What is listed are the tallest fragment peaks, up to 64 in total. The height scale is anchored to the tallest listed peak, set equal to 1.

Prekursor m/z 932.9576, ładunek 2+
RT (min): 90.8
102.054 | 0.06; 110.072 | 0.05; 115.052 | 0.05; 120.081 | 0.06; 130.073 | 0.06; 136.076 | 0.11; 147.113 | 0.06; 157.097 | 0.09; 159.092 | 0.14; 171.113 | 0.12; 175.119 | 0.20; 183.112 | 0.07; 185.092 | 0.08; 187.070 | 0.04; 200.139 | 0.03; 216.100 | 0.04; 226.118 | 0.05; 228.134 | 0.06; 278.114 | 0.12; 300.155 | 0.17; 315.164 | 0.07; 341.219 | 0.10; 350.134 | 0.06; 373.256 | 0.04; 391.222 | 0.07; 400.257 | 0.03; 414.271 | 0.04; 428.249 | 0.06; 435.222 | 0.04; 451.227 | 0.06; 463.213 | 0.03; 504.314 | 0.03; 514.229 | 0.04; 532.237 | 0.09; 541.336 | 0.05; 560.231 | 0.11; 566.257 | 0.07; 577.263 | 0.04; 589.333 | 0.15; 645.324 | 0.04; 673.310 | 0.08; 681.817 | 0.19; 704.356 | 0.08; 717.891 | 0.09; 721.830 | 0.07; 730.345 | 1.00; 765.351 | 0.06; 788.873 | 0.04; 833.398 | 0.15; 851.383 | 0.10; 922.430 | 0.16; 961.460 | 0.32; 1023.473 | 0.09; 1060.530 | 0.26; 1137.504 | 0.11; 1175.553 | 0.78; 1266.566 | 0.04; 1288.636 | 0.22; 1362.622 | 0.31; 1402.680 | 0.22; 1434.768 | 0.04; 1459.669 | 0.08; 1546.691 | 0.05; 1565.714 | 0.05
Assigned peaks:
175.12  y1
373.26  y3
589.33  y5
704.36  y6
833.40  y7
961.46  y8
1060.53  y9
1175.55  y10
1288.64  y11
1402.68  y12
171.11  b2
300.16  b3
463.21  b4
577.26  b5
560.23  b5-NH3
673.31  b6-NH3
435.22  a4
187.07  GE internal
200.14  NI-CO internal
228.13  NI internal
278.11  YN internal
350.13  GEY internal
102.05  imm(E)
136.08  imm(Y)
Proposed peptides:
1. LGEYNIDVQEDSEVVR: 0.90
PTMs: none | Chemical formula: C79H125N21O31 | Intensity explained: 46% | Backbone bonds with an ion: 12 of 15 | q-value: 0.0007 | Neutral mass: 1863.901 Da

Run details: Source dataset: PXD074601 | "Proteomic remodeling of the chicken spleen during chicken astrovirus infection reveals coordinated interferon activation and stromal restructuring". This sample is of Gallus gallus origin. Recorded for this sample: strain: specific-pathogen-free White Leghorn; material: spleen; time: 4 days post-infection. Proteolysis: trypsin. The peptides were measured on Q Exactive.